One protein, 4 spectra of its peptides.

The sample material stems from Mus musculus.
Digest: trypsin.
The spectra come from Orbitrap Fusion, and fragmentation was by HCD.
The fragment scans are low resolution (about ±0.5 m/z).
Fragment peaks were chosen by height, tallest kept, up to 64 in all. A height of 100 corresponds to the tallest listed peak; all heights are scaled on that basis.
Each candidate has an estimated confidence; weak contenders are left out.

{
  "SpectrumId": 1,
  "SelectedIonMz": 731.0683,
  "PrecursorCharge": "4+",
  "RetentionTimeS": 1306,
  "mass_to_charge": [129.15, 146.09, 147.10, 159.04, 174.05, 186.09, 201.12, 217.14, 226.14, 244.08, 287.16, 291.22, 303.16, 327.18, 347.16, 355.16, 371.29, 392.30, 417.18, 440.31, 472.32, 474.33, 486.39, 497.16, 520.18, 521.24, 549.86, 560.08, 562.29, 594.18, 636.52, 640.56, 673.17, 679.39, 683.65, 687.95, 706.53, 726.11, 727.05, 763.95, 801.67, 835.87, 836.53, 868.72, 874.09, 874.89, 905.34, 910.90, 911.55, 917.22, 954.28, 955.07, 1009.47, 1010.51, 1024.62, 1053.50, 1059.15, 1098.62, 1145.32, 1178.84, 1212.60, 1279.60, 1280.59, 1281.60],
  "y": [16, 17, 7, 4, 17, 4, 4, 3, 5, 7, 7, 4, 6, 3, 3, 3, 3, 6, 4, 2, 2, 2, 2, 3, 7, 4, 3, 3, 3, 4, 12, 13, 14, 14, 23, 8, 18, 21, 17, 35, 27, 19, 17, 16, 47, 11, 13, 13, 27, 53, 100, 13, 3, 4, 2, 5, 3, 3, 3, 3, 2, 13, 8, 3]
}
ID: (+42.01)-MENCLGDSRHEAEKPETSENTETSGK
Certainty: secure, 99%
Matched peaks: 291.22 [y3] | 392.30 [y4] | 1053.50 [y10] | 1279.60 [y12] | 640.56 [y12^2] | 868.72 [y16^2] | 1059.15 [y19^2] | 706.53 [y19^3] | 1145.32 [y21^2] | 763.95 [y21^3] | 801.67 [y22^3] | 835.87 [y23^3] | 874.09 [y24^3] | 917.22 [y25^3] | 174.05 [b1] | 303.16 [b2] | 417.18 [b3] | 520.18 [b4] | 129.15 [y1-H2O] | 186.09 [y2-H2O] | 910.90 [y25-H2O^3] | 673.17 [b6-NH3] | 146.09 [a1 or y3^2] | 1280.59 [y12 M+1]

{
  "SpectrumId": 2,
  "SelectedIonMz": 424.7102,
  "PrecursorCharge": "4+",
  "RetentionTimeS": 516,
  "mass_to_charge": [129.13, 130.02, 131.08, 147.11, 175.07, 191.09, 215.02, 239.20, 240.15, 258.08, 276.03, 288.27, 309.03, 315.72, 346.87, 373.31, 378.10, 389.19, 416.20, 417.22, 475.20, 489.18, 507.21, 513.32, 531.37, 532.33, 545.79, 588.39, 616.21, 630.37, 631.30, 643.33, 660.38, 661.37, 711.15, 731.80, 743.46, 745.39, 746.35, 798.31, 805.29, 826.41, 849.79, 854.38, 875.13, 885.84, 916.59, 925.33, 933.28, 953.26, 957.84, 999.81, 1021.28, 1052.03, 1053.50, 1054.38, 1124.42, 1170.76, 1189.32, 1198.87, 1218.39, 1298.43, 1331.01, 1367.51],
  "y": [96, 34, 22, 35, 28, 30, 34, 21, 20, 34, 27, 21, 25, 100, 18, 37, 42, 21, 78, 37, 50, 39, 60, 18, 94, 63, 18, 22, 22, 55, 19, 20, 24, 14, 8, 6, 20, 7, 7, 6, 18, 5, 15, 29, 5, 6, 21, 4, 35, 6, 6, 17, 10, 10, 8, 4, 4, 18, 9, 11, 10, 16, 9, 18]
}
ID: KFQAPAKESCVECQK
Certainty: secure, 99%
Matched peaks: 147.11 [y1] | 378.10 [y3] | 507.21 [y4] | 925.33 [y8] | 1053.50 [y9] | 1124.42 [y10] | 276.03 [b2] | 475.20 [b4] | 643.33 [b6] | 545.79 [b10^2] | 129.13 [y1-H2O] | 489.18 [y4-H2O] | 711.15 [b13^2 or y13^2] | 1054.38 [y9 M+1]

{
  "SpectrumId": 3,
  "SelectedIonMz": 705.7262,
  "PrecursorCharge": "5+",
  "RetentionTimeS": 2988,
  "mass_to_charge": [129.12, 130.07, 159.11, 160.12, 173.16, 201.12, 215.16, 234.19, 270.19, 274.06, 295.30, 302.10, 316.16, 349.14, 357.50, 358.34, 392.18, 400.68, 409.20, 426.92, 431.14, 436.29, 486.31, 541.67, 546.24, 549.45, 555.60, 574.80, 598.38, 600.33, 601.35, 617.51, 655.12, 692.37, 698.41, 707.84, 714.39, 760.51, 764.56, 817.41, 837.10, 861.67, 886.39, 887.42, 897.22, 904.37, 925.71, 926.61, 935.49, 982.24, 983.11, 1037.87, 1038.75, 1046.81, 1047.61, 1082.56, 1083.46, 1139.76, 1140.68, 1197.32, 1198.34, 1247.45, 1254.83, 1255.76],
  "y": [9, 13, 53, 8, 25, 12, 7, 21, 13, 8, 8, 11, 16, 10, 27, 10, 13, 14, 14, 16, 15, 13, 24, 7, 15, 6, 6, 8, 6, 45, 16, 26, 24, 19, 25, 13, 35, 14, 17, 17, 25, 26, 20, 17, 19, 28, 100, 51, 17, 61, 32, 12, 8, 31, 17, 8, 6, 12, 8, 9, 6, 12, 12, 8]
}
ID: RLSENNCSLDDWEIGAGHLSSSAFNSEKNESK
Certainty: secure, 99%
Matched peaks: 234.19 [y2] | 935.49 [y8] | 1082.56 [y9] | 541.67 [y9^2] | 707.84 [y13^2] | 764.56 [y14^2] | 861.67 [y16^2] | 574.80 [y16^3] | 897.22 [y17^2] | 598.38 [y17^3] | 925.71 [y18^2] | 617.51 [y18^3] | 982.24 [y19^2] | 1046.81 [y20^2] | 1139.76 [y21^2] | 1197.32 [y22^2] | 1254.83 [y23^2] | 837.10 [y23^3] | 270.19 [b2] | 486.31 [b4] | 600.33 [b5] | 714.39 [b6] | 817.41 [b7] | 409.20 [b7^2] | 904.37 [b8] | 1247.45 [b11] | 130.07 [y1-NH3] | 886.39 [b8-H2O] | 129.12 [a1 or y1-H2O] | 159.11 [immonium W] | 601.35 [b5 M+1] | 1083.46 [y9 M+1]

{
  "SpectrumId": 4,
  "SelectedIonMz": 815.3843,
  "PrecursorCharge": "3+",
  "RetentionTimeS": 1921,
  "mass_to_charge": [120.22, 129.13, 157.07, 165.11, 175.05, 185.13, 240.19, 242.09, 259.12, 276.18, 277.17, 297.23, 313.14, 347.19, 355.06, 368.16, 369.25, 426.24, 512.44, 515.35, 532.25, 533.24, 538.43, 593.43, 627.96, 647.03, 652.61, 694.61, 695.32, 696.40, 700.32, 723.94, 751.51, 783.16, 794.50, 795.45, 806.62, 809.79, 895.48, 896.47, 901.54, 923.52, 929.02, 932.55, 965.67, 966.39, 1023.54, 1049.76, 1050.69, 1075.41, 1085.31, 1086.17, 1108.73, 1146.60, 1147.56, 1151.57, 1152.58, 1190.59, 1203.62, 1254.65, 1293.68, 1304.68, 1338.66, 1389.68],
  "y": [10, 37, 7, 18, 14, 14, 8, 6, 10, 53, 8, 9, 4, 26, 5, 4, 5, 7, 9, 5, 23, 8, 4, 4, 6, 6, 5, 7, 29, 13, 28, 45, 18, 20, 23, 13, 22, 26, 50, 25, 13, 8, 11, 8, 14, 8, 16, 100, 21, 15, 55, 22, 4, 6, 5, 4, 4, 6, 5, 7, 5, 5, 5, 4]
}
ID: FQAPAKESCVECQKTVYPMER
Certainty: secure, 99%
Matched peaks: 175.05 [y1] | 532.25 [y4] | 695.32 [y5] | 794.50 [y6] | 895.48 [y7] | 1023.54 [y8] | 512.44 [y8^2] | 1151.57 [y9] | 1254.65 [y10] | 627.96 [y10^2] | 901.54 [y15^2] | 965.67 [y16^2] | 1049.76 [y18^2] | 700.32 [y18^3] | 1085.31 [y19^2] | 723.94 [y19^3] | 276.18 [b2] | 347.19 [b3] | 515.35 [b5] | 1190.59 [b11] | 1293.68 [b12] | 157.07 [y1-H2O] | 259.12 [b2-NH3] | 426.24 [b4-H2O] | 809.79 [prec-H2O^3] | 533.24 [y4 M+1] | 696.40 [y5 M+1] | 795.45 [y6 M+1] | 896.47 [y7 M+1]

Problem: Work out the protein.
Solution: LIM domain and actin-binding protein 1 (Lima1, Q9ERG0).

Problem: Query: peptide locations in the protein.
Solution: MENCLGDSRHEAEKPETSENTETSGK (161-186), RLSENNCSLDDWEIGAGHLSSSAFNSEKNESK (223-254), KFQAPAKESCVECQK (379-393), FQAPAKESCVECQKTVYPMER (380-400).

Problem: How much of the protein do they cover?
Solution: Out of 753 residues, 80; that is 11%.